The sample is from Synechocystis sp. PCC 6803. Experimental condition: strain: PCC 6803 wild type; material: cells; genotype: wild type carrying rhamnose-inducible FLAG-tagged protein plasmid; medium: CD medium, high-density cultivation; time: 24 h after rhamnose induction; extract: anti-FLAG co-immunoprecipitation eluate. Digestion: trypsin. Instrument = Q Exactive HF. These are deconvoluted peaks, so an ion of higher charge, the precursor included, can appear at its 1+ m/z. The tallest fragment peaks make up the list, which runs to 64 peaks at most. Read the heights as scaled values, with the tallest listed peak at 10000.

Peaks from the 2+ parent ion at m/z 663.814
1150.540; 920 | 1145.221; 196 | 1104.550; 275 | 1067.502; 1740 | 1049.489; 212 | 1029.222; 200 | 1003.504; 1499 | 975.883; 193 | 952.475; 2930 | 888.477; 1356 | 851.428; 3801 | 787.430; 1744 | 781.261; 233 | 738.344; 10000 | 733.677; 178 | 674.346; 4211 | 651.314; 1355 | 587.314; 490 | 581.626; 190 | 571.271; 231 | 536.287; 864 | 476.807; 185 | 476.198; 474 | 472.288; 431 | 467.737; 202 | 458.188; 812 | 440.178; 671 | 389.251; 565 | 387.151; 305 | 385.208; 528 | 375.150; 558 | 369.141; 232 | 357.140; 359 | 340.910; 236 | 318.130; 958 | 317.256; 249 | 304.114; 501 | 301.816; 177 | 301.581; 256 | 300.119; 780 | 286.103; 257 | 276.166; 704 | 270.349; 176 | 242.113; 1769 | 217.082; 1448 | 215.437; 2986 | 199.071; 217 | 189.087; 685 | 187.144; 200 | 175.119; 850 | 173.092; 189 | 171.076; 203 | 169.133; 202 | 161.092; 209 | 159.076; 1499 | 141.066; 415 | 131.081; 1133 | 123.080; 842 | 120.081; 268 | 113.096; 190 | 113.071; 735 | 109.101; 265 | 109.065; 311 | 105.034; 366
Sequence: ASTDTISDM(ox)LTR (confidence 0.99)
Share of listed intensity explained: 81%; Cleavages seen: 10 of 11; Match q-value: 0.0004; Protein: Small ribosomal subunit protein uS8 (rpsH, P73307); Protein positions: 2-13; Organism: Synechocystis sp.; Precursor neutral mass: 1325.613 Da; Order taken from the database: A1-S2
Peak assignments: [(175.12, "y1"), (276.17, "y2"), (389.25, "y3"), (536.29, "y4"), (651.31, "y5"), (738.34, "y6"), (851.43, "y7"), (952.48, "y8"), (1067.50, "y9"), (159.08, "b2"), (375.15, "b4"), (476.20, "b5"), (472.29, "y4-CH4SO"), (587.31, "y5-CH4SO"), (674.35, "y6-CH4SO"), (787.43, "y7-CH4SO"), (888.48, "y8-CH4SO"), (467.74, "y8-H2O++"), (1003.50, "y9-CH4SO"), (1049.49, "y9-H2O"), (1104.55, "y10-CH4SO"), (1150.54, "y10-H2O"), (141.07, "b2-H2O"), (242.11, "b3-H2O"), (357.14, "b4-H2O"), (458.19, "b5-H2O"), (571.27, "b6-H2O"), (131.08, "a2"), (161.09, "int(ST-CO)"), (171.08, "int(ST-H2O)"), (189.09, "int(ST)"), (199.07, "int(TD-H2O)"), (217.08, "int(TD)"), (286.10, "int(STD-H2O)"), (300.12, "int(TDT-H2O)"), (304.11, "int(STD)"), (318.13, "int(TDT)")]